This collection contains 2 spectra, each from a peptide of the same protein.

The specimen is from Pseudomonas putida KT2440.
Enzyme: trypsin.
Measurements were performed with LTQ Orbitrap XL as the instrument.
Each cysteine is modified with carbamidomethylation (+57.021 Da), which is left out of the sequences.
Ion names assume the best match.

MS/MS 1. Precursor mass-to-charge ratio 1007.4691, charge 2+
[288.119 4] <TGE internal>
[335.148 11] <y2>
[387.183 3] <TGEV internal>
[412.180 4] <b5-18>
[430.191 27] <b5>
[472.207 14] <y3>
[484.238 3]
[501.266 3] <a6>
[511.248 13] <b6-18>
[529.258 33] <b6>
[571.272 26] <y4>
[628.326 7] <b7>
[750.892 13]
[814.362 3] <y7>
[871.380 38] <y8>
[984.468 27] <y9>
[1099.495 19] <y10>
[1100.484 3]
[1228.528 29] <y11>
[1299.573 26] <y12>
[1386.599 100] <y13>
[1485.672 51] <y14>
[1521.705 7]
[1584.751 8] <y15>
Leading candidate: AATGEVVSAEDLGGADVHCR
Estimated confidence: 99%

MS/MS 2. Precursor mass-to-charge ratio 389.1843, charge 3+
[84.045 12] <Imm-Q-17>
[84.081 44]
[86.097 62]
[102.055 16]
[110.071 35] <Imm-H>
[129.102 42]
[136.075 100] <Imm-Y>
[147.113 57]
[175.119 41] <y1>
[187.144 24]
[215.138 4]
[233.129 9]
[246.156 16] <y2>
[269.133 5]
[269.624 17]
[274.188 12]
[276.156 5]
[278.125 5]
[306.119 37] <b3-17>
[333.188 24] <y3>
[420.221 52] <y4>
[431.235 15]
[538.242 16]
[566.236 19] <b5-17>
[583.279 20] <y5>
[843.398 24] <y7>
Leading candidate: QGHPYYSSAR
Estimated confidence: 99%

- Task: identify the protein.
  Methylcrotonyl-CoA carboxylase biotin-containing subunit beta (mccB, Q88FM4).

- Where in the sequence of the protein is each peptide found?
  AATGEVVSAEDLGGADVHCR (221-240), QGHPYYSSAR (488-497).

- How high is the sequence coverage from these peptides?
  That is 30 of 535 residues, so 6%.